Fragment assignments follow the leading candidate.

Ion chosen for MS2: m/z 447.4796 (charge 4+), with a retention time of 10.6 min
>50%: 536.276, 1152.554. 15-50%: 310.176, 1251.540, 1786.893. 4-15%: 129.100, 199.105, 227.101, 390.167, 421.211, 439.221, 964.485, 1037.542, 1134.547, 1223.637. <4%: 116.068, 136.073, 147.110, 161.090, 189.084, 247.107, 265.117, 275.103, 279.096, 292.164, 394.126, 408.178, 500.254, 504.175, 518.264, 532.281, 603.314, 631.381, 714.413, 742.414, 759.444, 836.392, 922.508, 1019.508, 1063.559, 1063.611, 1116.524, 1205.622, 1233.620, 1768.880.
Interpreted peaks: 147.110 is y1 +K, 310.176 is y2 +Y, 439.221 is y3 +E, 536.276 is y4 +P, 189.084 is b2 +ST, 631.381 is b6, 759.444 is b7 +Q, 922.508 is b8 +Y, 1037.542 is b9 +D, 1152.554 is b10 +D, 129.100 is y1-H2O, 292.164 is y2-H2O, 421.211 is y3-H2O, 518.264 is y4-H2O, 742.414 is b7-NH3, 1019.508 is b9-H2O, 1134.547 is b10-H2O, 1233.620 is b11-H2O, 161.090 is a2, 1786.893 is prec, 199.105 is PE-CO internal, 227.101 is PE internal, 279.096 is YD internal, 390.167 is PEY internal, 394.126 is YDD internal, 136.073 is imm. Y
Proposed sequence: STKKSVQYDDVPEYK (very strong)
PTMs: none
Chemical formula: C79H123N19O28
Theoretical neutral mass: 1785.8785 Da
Mass error: +6.0 ppm
Cleavages seen: 10 of 14
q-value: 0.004

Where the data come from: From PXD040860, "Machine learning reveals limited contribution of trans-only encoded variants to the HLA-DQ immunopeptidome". Material from Homo sapiens was analysed. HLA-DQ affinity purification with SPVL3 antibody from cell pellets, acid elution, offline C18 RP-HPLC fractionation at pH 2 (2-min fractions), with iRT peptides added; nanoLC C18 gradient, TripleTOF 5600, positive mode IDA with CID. Sample conditions: run type: fraction series; strain: IHW09061; material: HLA-homozygous B lymphoblastoid cells; medium: RPMI with 15% fetal bovine serum and sodium pyruvate; extract: HLA-DQ-bound peptides (SPVL3 antibody affinity eluate); fraction: RP-HPLC fraction 17. The peptides under study were measured in the absence of a protease digestion step. Instrument | TripleTOF 5600.